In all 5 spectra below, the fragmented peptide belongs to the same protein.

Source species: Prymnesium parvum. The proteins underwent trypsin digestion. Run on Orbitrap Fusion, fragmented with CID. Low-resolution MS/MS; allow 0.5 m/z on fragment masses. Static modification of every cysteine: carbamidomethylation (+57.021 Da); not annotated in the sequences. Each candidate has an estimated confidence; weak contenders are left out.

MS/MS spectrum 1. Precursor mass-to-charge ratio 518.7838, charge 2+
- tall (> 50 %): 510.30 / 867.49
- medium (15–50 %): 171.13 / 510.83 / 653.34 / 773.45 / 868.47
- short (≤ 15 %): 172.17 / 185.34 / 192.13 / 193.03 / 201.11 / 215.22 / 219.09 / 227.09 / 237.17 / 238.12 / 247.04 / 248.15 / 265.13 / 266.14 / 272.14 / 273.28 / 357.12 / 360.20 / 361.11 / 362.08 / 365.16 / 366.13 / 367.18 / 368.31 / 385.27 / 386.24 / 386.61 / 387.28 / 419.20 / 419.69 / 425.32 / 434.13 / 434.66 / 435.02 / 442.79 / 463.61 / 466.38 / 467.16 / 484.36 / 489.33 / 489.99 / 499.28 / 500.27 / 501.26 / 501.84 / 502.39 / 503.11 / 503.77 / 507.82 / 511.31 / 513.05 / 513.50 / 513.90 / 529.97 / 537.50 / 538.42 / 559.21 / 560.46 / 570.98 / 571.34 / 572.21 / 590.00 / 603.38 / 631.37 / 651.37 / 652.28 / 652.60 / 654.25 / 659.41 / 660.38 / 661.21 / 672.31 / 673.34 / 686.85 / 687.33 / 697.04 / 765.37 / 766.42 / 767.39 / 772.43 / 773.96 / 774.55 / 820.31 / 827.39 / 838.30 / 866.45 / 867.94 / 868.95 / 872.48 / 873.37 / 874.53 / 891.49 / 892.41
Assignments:
y3	365.16
y4	466.38
y6	652.28
y8	866.45
y8++	434.13
b2	171.13
b3	272.14
b4	385.27
b6	571.34
b7	672.31
y2-NH3	201.11
b4-H2O	367.18
Peptide matches: {"AVTLDATFAK": "99%"}

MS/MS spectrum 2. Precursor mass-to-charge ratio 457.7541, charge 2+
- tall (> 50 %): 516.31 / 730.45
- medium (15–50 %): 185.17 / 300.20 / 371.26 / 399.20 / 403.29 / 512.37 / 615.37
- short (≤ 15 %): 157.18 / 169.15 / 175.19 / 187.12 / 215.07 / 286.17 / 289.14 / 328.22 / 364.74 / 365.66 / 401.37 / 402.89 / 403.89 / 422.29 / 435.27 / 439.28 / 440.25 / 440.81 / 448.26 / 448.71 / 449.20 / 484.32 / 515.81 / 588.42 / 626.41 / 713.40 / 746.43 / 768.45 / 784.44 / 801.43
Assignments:
y1	175.19
y2	289.14
y3	403.29
y4	516.31
y5	615.37
y6	730.45
y6++	365.66
y7	801.43
b2	185.17
b3	300.20
b4	399.20
b5	512.37
b6	626.41
a4	371.26
a5	484.32
a2 or y1-H2O	157.18
parent-H2O++	448.71
Peptide matches: {"IADVINNR": "99%"}

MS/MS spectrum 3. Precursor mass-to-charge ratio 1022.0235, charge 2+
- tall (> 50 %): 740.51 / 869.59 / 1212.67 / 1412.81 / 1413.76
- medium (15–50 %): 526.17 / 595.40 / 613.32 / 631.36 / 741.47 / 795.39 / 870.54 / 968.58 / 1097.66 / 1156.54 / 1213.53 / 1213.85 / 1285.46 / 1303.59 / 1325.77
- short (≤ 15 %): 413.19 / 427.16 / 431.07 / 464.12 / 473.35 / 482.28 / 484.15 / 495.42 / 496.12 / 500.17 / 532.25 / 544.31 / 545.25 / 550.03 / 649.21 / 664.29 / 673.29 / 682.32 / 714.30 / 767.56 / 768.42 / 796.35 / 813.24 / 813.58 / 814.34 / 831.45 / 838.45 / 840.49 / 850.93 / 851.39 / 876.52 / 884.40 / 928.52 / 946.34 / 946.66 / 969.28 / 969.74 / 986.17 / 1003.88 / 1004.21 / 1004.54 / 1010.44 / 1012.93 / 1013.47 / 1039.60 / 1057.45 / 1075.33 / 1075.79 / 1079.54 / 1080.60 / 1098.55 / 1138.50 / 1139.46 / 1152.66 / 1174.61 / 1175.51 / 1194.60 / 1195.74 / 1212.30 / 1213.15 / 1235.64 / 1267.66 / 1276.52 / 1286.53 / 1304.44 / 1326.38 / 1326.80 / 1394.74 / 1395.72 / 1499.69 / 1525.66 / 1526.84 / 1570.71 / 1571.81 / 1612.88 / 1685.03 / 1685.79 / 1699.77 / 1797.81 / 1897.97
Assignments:
y4	473.35
y5	544.31
y7	740.51
y8	869.59
y9	968.58
y10	1097.66
y11	1212.67
y12	1325.77
y13	1412.81
y15	1612.88
b4	431.07
b6	631.36
b8	831.45
b9	946.34
b11	1174.61
b12	1303.59
b14	1499.69
b15	1570.71
b17	1797.81
y11-H2O	1194.60
y13-H2O	1394.74
y13-NH3	1395.72
b4-H2O	413.19
b5-H2O	500.17
b6-H2O	613.32
b8-H2O	813.58
b9-H2O	928.52
b10-H2O	1057.45
b11-H2O	1156.54
y7 isotope	741.47
y8 isotope	870.54
y10 isotope	1098.55
b11 isotope	1175.51
b12 isotope	1304.44
y13 isotope	1413.76
Peptide matches: {"EDVSSISIDEVEPVANIVK": "99%"}

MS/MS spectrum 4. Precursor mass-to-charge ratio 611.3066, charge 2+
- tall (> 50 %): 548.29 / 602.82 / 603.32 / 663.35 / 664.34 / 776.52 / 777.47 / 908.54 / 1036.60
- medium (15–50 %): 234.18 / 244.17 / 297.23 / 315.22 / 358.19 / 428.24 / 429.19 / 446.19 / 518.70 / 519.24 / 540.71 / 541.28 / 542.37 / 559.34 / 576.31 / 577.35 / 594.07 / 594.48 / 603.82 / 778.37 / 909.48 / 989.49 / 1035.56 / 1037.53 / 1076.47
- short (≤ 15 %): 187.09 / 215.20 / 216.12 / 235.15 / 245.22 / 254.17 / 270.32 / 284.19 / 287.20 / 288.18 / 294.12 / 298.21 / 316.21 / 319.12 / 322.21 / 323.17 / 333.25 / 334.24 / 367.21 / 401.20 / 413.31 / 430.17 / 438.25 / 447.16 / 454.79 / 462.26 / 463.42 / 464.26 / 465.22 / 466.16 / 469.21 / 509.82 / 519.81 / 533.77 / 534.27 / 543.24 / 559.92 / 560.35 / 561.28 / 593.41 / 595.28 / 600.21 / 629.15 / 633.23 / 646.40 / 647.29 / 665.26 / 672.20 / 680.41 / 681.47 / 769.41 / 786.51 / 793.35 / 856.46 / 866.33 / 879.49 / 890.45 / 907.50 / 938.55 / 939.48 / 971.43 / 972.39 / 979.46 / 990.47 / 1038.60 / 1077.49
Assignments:
y2	234.18
y3	333.25
y4	462.26
y5	576.31
y6	663.35
y7	776.52
y8	907.50
y10	1035.56
b2	187.09
b3	244.17
b4	315.22
b5	446.19
b6	559.34
b7	646.40
y8-NH3	890.45
b4-H2O	297.23
b5-H2O	428.24
b6-H2O	541.28
b10-NH3	971.43
a4	287.20
Peptide matches: {"SVGAMLSNEVSK": "99%"}

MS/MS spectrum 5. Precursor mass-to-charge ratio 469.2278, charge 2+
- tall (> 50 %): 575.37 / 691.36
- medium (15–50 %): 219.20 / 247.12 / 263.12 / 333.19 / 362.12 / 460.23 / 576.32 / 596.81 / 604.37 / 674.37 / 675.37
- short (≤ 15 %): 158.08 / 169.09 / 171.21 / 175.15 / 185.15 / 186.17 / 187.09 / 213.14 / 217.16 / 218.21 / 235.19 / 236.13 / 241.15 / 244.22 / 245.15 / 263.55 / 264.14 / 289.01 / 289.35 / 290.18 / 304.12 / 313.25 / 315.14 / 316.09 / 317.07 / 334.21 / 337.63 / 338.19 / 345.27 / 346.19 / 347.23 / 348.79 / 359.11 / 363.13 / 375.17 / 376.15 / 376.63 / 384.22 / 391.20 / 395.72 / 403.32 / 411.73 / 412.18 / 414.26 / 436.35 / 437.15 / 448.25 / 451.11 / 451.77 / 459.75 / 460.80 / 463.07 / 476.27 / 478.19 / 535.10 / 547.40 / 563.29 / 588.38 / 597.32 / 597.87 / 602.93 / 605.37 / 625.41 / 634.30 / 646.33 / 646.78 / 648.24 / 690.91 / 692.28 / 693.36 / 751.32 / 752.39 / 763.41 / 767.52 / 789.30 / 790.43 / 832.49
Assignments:
y1	175.15
y2	290.18
y3	403.32
y4	563.29
y5	634.30
y6	691.36
y7	790.43
b2	247.12
b3	304.12
b4	375.17
b6	648.24
y6-NH3	674.37
a2	219.20
parent-H2O++	460.23
y6 isotope	692.28
Peptide matches: {"FVGACLDR": "99%"}

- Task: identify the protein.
  Glutamate synthase [NADH] (AB1Y20_018047, A0AB34JQM8).